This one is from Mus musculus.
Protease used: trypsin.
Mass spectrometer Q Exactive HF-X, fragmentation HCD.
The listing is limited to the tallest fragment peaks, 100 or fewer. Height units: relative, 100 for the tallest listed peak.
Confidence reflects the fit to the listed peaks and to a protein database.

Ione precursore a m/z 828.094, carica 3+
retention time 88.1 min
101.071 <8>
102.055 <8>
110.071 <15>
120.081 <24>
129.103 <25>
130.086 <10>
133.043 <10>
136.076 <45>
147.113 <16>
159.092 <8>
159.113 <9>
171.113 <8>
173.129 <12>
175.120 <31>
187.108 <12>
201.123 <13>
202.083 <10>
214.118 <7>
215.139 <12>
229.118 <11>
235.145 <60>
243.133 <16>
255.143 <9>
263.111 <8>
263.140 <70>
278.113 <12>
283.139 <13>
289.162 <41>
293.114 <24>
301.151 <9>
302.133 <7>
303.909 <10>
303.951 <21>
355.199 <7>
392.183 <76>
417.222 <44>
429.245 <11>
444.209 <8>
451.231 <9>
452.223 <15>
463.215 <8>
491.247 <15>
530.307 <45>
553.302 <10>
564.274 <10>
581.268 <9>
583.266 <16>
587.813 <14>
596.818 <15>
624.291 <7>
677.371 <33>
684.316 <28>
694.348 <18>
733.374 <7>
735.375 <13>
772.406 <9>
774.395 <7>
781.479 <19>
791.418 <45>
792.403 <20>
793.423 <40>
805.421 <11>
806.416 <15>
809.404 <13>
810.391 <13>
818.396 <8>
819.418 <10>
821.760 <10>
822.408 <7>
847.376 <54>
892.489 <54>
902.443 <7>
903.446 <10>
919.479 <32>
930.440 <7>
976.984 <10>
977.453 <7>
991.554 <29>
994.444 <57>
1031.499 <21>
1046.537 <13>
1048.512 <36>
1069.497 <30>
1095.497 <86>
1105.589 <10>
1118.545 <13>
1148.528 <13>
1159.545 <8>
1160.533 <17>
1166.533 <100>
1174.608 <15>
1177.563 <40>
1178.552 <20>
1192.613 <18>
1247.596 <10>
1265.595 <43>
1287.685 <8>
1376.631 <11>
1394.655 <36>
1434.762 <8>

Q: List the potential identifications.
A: LENSHLVVVNSLEEQNFLQNR (confidence 99%)

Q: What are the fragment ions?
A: imm. Q 101.071, imm. E 102.055, imm. H 110.071, imm. F 120.081, y1 175.120, a2 215.139, b2 243.133, VNS-H2O internal 283.139, y2 289.162, VNS internal 301.151, y3 417.222, b4 444.209, y4 530.307, b10 2+ 553.302, b5 581.268, b11-H2O 2+ 587.813, b11 2+ 596.818, y5 677.371, b6 694.348, y6-NH3 774.395, y6 791.418, b7 793.423, parent-NH3 3+ 822.408, b8 892.489, y7-NH3 902.443, b16 2+ 903.446, y7 919.479, b17 2+ 976.984, b9 991.554, y8-NH3 1031.499, y8 1048.512, b10 1105.589, y9-H2O 1159.545, y9-NH3 1160.533, b11-H2O 1174.608, y9 1177.563, b11 1192.613, b12-H2O 1287.685, b13 1434.762
Probable co-eluting peptide: VYEVATFYTMYNR (2+, m/z 828.89): b2 263.140, b3 392.183, y3 452.223, b4 491.247, y4 583.266, y5 684.316, y6 847.376, y7 994.444, y8 1095.497, y9 1166.533, y10 1265.595